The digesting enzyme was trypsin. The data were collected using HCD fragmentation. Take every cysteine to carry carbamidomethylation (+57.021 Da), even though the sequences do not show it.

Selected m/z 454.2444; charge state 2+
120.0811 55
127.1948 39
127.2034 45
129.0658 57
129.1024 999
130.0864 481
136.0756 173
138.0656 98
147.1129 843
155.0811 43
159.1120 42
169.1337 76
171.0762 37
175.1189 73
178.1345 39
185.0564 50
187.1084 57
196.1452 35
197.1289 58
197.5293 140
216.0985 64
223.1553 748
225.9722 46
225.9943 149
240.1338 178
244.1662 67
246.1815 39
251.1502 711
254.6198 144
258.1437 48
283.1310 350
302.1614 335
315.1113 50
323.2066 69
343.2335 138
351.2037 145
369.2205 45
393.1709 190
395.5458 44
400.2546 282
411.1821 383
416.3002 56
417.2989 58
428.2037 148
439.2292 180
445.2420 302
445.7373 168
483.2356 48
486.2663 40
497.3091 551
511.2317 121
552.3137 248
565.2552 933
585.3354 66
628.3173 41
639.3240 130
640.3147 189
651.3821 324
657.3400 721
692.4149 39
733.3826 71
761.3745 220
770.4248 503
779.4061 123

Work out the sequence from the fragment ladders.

The precursor appears at m/z 454.2444 with charge 2+; its neutral mass is 906.474 Da.

From a start of water plus a proton (19.018), the y ions read from the C-terminal end:
y1 147.1129: +128.0951 = K
y2 246.1815: +99.0686 = V
y3 343.2335: +97.0520 = P
y4 400.2546: +57.0211 = G
y5 497.3091: +97.0545 = P
y6 657.3400: +160.0309 = C(+57.02)
y7 770.4248: +113.0848 = L/I
Taking the last y ion from MH+ leaves 137.06 = H

In the b series, reading runs from the N-terminus and begins at a proton (1.007):
b2 251.1502: +250.1429 = a gap that fits H + L/I (order open)
b3 411.1821: +160.0319 = C(+57.02)
b5 565.2552: +154.0731 = a gap that fits G + P (order open)
b7 761.3745: +196.1193 = a gap that fits P + V (order open)
Delta (MH+ - H2O - last b): 128.10 = K

For the matched peptide, HLCPGPVK, the calculated mass is 906.475 Da. These steps cannot tell L from I.

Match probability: 0.99
Peak identities:
y1-H2O	129.1024
b5	565.2552
y1	147.1129
a2	223.1553
y6	657.3400
b2	251.1502
y5	497.3091
y7	770.4248
y1-NH3	130.0864
b3	411.1821
b5 2+	283.1310
precursor-H2O 2+	445.2420
y4	400.2546
b7	761.3745
b3-H2O	393.1709
y6-NH3	640.3147
int. PGPV	351.2037
b4 2+	254.6198
y3	343.2335
int. PV-CO	169.1337
a7	733.3826
int. PV	197.1289
int. CPG	315.1113
int. PG	155.0811
y2	246.1815